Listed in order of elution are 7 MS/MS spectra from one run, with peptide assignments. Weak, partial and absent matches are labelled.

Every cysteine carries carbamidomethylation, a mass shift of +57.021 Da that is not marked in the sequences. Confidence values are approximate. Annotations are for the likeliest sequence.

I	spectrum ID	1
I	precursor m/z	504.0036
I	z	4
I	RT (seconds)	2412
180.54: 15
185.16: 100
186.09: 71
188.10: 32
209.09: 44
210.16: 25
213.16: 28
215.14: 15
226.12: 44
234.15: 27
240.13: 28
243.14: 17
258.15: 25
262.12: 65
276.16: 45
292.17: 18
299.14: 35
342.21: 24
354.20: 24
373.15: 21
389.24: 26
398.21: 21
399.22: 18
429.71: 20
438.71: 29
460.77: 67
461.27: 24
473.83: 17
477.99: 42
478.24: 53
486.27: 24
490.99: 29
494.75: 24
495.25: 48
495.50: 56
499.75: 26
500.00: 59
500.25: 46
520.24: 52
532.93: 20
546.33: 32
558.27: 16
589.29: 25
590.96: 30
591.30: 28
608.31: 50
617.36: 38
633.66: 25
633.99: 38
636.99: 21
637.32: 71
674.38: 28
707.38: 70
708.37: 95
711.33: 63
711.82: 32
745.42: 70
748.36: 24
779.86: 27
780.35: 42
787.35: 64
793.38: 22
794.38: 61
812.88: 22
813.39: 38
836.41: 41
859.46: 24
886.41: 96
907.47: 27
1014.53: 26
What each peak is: 276.16 = y2 +EK, 389.24 = y3 +L, 787.35 = y7, 886.41 = y8 +V, 1014.53 = y9 +K, 589.29 = y10++ +Y, 711.33 = y12++ +DE, 779.86 = y13++ +H, 520.24 = y13+++, 836.41 = y14++ +I, 590.96 = y15+++ +V, 633.66 = y16+++ +K, 243.14 = b2 +NK, 342.21 = b3 +V, 707.38 = b6 +IHD, 354.20 = b6++, 500.25 = b8++ +EY, 748.36 = b13++, 812.88 = b14++ +E, 258.15 = y2-H2O, 226.12 = b2-NH3, 499.75 = precursor-NH3++++, 500.00 = precursor-NH3++++ isotope
Plausible peptides: {"NKVIHDEYKVN[Ammonia-loss]GDELEK": 0.70}

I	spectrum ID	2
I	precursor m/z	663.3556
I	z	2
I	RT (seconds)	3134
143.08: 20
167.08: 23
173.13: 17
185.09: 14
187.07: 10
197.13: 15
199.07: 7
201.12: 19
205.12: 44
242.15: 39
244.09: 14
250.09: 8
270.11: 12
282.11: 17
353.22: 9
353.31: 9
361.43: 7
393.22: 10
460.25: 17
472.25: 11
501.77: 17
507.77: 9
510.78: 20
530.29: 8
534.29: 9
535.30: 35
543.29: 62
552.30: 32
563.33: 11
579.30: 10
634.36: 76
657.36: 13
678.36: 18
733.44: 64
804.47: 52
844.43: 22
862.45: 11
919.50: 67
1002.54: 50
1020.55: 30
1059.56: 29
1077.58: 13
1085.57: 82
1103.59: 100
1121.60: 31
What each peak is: 205.12 = y2 +VS, 143.08 = b2 +AA, 242.15 = b3 +V, 535.30 = b6 +VGH, 634.36 = b7 +V, 733.44 = b8 +V, 804.47 = b9 +A, 919.50 = b10 +D, 460.25 = b10++, 1020.55 = b11 +T, 510.78 = b11++, 1121.60 = b12 +T, 1002.54 = b11-H2O, 501.77 = b11-H2O++, 1103.59 = b12-H2O, 552.30 = b12-H2O++, 173.13 = internal-TV-CO, 187.07 = internal-AD, 201.12 = internal-TV, 393.22 = internal-VVGH
Plausible peptides: {"AAVVGHVVADTTVS": 0.99}

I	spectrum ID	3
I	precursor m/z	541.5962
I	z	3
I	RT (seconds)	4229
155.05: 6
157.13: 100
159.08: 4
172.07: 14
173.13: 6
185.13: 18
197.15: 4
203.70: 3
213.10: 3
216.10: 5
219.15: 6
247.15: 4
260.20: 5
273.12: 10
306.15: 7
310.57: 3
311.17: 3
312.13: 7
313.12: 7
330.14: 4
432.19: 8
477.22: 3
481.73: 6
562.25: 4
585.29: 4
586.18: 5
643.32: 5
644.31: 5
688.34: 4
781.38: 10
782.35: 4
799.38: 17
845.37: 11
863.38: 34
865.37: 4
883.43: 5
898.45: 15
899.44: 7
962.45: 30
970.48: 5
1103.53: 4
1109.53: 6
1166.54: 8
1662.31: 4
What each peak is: 260.20 = y2 +LK, 863.38 = y7, 432.19 = y7++, 962.45 = y8 +V, 481.73 = y8++, 1109.53 = y9 +F, 1166.54 = y10 +G, 185.13 = b2 +AI, 799.38 = y7-CH4SO, 845.37 = y7-H2O, 898.45 = y8-CH4SO, 643.32 = b7-H2O, 644.31 = b7-NH3, 157.13 = a2, 159.08 = internal-TG, 172.07 = internal-GN, 216.10 = internal-NT, 273.12 = internal-GNT, 306.15 = internal-TGF, 330.14 = internal-GNTG
Plausible peptides: {"AIGNTGFVET[Dehydrated]M[Oxidation]DELK": 0.15, "AIGNTGFVE[Dehydrated]TM[Oxidation]DELK": 0.10, "AIGNTGFVETM[Oxidation]DE[Dehydrated]LK": 0.10, "AIGNTGFVETM[Oxidation]D[Dehydrated]ELK": 0.05}
The site of the modification is ambiguous.

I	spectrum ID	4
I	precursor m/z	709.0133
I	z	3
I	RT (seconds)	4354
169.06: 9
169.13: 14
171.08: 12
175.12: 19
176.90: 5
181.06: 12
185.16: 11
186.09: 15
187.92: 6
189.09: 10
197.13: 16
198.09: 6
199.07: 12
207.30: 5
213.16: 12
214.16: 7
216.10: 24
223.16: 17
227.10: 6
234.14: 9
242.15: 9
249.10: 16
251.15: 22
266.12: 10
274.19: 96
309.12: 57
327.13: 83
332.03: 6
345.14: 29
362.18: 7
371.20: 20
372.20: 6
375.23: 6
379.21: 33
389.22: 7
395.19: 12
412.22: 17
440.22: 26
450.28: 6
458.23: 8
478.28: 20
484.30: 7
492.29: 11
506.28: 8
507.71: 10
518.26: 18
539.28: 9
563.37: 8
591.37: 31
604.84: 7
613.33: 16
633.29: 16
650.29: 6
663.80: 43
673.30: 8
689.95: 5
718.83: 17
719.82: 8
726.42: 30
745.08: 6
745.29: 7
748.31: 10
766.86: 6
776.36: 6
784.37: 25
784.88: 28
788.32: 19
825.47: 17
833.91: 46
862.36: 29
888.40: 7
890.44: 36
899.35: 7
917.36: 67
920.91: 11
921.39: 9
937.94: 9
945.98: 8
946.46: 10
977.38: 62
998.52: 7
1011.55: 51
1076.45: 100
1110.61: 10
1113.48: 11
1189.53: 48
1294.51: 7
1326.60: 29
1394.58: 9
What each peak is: 175.12 = y1 +R, 274.19 = y2 +V, 389.22 = y3 +D, 518.26 = y4 +E, 633.29 = y5 +D, 748.31 = y6 +D, 862.36 = y7 +N, 977.38 = y8 +D, 1076.45 = y9 +V, 1189.53 = y10 +I, 1326.60 = y11 +H, 663.80 = y11++, 784.37 = y13++ +LQ, 833.91 = y14++ +V, 890.44 = y15++ +I, 345.14 = b3 +ESQ, 458.23 = b4 +I, 371.20 = y3-H2O, 718.83 = y12-H2O++, 199.07 = b2-H2O, 327.13 = b3-H2O, 440.22 = b4-H2O, 539.28 = b5-H2O, 189.09 = a2, 185.16 = internal-IV-CO, 198.09 = internal-SQ-H2O, 213.16 = internal-IV, 214.16 = internal-QI-CO, 216.10 = internal-SQ, 223.16 = internal-HI-CO, 242.15 = internal-QI, 251.15 = internal-HI, 266.12 = internal-QH, 379.21 = internal-LQH, 478.28 = internal-VLQH, 492.29 = internal-LQHI, 784.88 = y13++ isotope
Plausible peptides: {"ESQIVLQHIVDNDDEDVR as its M+1 isotope": 0.99}

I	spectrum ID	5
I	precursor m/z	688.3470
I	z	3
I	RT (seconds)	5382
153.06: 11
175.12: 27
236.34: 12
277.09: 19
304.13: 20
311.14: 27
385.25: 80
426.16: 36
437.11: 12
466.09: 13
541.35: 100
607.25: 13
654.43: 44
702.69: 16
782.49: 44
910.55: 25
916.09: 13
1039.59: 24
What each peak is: 175.12 = y1 +R, 385.25 = y3 +PI, 541.35 = y5 +GV, 654.43 = y6 +L, 782.49 = y7 +Q, 910.55 = y8 +Q, 1039.59 = y9 +E, 607.25 = b5, 311.14 = b3-H2O, 426.16 = b4-H2O, 277.09 = internal-M[Oxidation]E, 304.13 = internal-GVM[Oxidation]
Plausible peptides: {"EAQDYIGVM[Oxidation]EQQLGVPIR as its M+1 isotope": 0.90}

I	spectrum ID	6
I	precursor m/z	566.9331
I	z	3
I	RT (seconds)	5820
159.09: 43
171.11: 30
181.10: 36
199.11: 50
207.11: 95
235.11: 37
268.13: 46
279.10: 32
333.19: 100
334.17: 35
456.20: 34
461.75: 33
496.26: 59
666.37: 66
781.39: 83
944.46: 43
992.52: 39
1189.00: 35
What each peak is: 333.19 = y2 +WK, 496.26 = y3 +Y, 666.37 = y5 +GI, 781.39 = y6 +D, 944.46 = y7 +Y, 235.11 = b2 +YA, 207.11 = a2, 171.11 = internal-GI, 181.10 = internal-PT-H2O, 199.11 = internal-PT, 159.09 = imm(W)
Plausible peptides: {"YAPTSSFYDGIYWK as its M+1 isotope": 0.90}

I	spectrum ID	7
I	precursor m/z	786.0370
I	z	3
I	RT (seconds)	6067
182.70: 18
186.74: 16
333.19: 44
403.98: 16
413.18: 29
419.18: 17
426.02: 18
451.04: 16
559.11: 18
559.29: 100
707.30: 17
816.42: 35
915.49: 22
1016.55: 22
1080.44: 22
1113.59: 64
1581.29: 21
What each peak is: 333.19 = y2 +WK, 559.29 = y4 +PE, 816.42 = y7 +GSI, 915.49 = y8 +V, 1113.59 = y10 +PT, 1080.44 = b10, 413.18 = b4-H2O
Plausible peptides: {"FEGPM[Oxidation]AGPYNYPTVGSIPEWK": 0.85}

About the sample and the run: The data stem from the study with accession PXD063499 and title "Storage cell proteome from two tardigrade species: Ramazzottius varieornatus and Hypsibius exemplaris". The study covers Ramazzottius varieornatus and Hypsibius exemplaris. Experimental condition: material: storage cells; treatment: starved 48 h. Cleaved with trypsin. Fragmentation by HCD; spectra measured on Orbitrap Exploris 480.